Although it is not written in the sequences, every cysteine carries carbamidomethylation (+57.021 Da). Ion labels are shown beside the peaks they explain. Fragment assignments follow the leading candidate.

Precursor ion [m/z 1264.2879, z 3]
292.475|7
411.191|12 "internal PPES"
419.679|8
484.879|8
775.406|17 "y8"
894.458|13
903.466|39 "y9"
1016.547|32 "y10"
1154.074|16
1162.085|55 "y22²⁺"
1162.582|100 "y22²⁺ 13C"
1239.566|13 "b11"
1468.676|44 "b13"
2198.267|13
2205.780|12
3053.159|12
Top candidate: ETPSCPKPVQDTQPPESPVENSEQLLQTNSGAVAR, low
Measured neutral mass: 3789.842 Da

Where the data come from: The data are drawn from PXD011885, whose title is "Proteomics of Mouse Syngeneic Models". The sample was obtained from Mus musculus. Recorded for this sample: strain: EL4; tumor type: T cell lymphoma; extract: membrane-enriched fraction. Peptides were produced with trypsin as the protease. Spectra were acquired by HCD fragmentation; the instrument was Q Exactive.